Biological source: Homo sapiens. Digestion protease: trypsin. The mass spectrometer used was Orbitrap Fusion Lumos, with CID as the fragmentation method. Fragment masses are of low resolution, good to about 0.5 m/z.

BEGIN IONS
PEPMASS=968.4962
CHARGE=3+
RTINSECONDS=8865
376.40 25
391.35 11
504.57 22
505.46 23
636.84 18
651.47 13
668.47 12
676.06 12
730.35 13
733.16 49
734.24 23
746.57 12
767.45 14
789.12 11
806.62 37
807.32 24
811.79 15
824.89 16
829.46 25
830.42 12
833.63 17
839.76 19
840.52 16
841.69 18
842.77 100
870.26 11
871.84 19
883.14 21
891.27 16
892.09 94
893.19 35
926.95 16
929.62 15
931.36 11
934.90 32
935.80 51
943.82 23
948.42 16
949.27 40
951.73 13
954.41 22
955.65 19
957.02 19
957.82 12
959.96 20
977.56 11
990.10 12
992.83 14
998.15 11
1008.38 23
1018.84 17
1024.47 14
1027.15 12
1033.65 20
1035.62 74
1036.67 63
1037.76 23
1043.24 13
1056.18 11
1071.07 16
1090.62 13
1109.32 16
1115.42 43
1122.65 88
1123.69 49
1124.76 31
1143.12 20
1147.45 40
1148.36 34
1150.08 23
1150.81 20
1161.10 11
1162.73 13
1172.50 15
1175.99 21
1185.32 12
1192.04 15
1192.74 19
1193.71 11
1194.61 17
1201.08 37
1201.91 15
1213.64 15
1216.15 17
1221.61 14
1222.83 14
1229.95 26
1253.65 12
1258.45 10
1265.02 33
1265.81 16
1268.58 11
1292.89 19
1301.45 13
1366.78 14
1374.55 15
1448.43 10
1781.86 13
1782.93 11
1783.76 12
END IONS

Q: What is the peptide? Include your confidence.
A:
1. [TMT6plex]-NWAEVFGEGNMFAVSPVSTFQK[TMT6plex] [high, 99%]

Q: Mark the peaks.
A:
376.40 → y1
651.47 → y3
730.35 → b4
733.16 → b11^2
806.62 → b12^2
829.46 → b5
830.42 → b5 M+1
842.77 → y13^2
871.84 → y14^2
934.90 → b15^2
935.80 → y15^2
1035.62 → y7
1122.65 → y8
1123.69 → y8 M+1
1162.73 → b8
1201.08 → b20^2
1221.61 → y9
1265.02 → b21^2
1292.89 → y10
1781.86 → b14
1782.93 → b14 M+1

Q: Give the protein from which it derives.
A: Ubiquitin carboxyl-terminal hydrolase 24 (USP24, Q9UPU5), residues 254 to 275.

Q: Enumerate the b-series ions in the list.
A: b4, b5, b8, b11, b12, b14, b15, b20 and b21.

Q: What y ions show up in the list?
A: y1, y3, y7, y8, y9, y10, y13, y14 and y15.

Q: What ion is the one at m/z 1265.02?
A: m/z 1265.02 is labelled b21^2, which refers to the first 21 residues (NWAEVFGEGNMFAVSPVSTFQ), charge 2+.